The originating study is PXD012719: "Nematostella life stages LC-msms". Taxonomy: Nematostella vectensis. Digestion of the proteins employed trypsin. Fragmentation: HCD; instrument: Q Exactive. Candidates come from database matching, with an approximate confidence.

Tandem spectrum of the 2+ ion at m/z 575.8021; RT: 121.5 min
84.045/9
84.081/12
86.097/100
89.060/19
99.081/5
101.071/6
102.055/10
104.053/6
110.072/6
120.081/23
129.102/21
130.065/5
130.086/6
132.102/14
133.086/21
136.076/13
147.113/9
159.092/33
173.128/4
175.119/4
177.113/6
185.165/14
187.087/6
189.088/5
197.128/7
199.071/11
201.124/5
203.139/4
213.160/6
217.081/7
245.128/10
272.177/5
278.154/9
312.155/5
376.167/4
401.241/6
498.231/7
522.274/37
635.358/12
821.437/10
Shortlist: {"ESIWLPFMK": "confident"}
Molecular formula: C56H83N11O13S | Matched intensity: 71% | Cleavages seen: 6 of 8 | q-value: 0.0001 | Protein match: Hydrolase RBBP9 (NEMVEDRAFT_v1g234790, A7S2A5) | Residues: 50-58 | Protein's organism: Nematostella vectensis
Peak assignments: {"84.05": "imm E-H2O", "84.08": "imm K-NH3", "86.10": "imm L/I", "102.06": "a1", "104.05": "imm M", "120.08": "imm F", "129.10": "y1-H2O", "130.09": "y1-NH3", "147.11": "y1", "159.09": "imm W", "173.13": "internal SI-CO", "189.09": "a2", "199.07": "b2-H2O", "201.12": "internal SI", "217.08": "b2", "245.13": "internal PF", "278.15": "y2", "312.16": "b3-H2O", "376.17": "internal PFM", "498.23": "b4-H2O", "522.27": "y4", "635.36": "y5", "821.44": "y6"}